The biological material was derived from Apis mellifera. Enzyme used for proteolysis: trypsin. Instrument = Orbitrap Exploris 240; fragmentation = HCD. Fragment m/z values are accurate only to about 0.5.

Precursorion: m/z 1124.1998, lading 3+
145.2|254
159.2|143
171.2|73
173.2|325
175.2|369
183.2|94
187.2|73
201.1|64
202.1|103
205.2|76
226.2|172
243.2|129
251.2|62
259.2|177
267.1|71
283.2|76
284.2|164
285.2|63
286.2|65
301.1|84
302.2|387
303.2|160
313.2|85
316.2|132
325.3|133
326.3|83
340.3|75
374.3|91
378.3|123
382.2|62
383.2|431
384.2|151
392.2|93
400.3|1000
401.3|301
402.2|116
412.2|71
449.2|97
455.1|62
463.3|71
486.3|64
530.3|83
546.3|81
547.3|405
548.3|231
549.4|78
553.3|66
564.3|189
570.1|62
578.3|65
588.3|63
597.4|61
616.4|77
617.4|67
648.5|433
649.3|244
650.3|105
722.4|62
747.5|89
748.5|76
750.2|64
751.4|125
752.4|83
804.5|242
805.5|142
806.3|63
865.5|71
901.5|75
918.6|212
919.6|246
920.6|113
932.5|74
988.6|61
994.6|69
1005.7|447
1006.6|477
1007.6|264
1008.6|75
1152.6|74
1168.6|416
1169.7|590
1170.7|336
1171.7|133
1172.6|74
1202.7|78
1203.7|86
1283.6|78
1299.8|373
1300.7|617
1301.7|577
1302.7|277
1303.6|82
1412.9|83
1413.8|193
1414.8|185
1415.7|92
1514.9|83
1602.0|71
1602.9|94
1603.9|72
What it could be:
* TAEFDWNKPINSGFYSTIMYSNGVTFPQR (very strong)
Modified residues: none; Molecular formula: C154H220N38O46S; Calculated mass: 3369.5765 Da; Intensity explained: 46%; Backbone bonds with an ion: 16 of 28; Species: Apis mellifera; Measured neutral mass: 3369.578 Da; Order not shown by the fragments: T1-A2, W6-I10, N11-I18
Identified fragments: [(145.2, "a2"), (159.2, "imm. W"), (173.2, "b2"), (175.2, "y1"), (284.2, "b3-18"), (286.2, "y2-17"), (302.2, "b3"), (303.2, "y2"), (374.3, "y6^2+"), (382.2, "y3-18"), (383.2, "y3-17"), (384.2, "y3-17 13C"), (400.3, "y3"), (401.3, "y3 13C"), (449.2, "b4"), (530.3, "y4-17"), (546.3, "b5-18"), (547.3, "y4"), (564.3, "b5"), (648.5, "y5"), (649.3, "y5 13C"), (747.5, "y6"), (804.5, "y7"), (805.5, "y7 13C"), (901.5, "y8-17"), (918.6, "y8"), (988.6, "y9-17"), (1005.7, "y9"), (1168.6, "y10"), (1202.7, "b10"), (1299.8, "y11"), (1412.9, "b25^2+ or y12")]